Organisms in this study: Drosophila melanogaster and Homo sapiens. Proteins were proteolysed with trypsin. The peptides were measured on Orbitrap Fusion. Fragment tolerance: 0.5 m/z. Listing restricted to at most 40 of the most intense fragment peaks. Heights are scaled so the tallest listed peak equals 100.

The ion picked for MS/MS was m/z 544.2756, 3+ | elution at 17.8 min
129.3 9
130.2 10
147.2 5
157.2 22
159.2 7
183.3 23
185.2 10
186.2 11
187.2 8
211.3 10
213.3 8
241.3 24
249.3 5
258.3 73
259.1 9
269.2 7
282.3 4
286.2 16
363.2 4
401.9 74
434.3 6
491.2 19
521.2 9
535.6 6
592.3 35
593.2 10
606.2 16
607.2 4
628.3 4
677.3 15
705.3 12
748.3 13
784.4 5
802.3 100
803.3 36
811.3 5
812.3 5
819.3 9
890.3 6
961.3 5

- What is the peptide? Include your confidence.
  AISAANAAAAAAADGTTGR
Posterior probability: 99%

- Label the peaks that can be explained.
  - 802.3: y9-NH3
- 803.3: y9-NH3 isotope
- 491.2: y5
- 606.2: y6
- 677.3: y7
- 748.3: y8
- 185.2: b2
- 819.3: y9
- 890.3: y10
- 434.3: y4
- 961.3: y11
- 607.2: y6 isotope

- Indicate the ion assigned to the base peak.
  m/z 802.3 is assigned as y9-NH3, that is, the last 9 residues (AAADGTTGR), charge 1+ after loss of ammonia.